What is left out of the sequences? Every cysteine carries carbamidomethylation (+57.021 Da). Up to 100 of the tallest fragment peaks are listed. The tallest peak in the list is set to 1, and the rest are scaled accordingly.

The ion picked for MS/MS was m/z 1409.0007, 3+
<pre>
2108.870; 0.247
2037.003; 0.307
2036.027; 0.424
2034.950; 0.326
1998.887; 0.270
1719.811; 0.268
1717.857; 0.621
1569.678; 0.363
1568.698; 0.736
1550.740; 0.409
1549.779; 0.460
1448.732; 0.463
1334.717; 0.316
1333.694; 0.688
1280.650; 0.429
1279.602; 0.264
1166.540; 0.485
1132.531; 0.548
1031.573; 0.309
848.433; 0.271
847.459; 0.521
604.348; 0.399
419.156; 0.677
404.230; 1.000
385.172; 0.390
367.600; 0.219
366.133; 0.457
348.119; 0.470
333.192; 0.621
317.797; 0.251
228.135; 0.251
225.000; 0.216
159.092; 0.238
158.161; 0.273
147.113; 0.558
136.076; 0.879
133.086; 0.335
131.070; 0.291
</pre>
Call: LIM[Oxidation]GLDGATYDLEGHPQYLLDSNSWIEEMPSERLCR
Assignment confidence: 55%
Neutral mass: 4223.980 Da
Peak assignments: imm Y = 136.08, imm W = 159.09, b11 = 1166.54, b12 = 1279.60, y28^2 = 1719.81

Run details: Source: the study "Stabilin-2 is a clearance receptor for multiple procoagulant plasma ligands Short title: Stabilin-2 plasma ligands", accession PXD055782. Taxonomy: Homo sapiens. The sample: material: cultured cells incubated with human plasma; treatment: human plasma and biotin (TurboID proximity labeling); extract: streptavidin pull-down of biotinylated proteins. Protease: trypsin. Data were collected with HCD fragmentation on Q Exactive.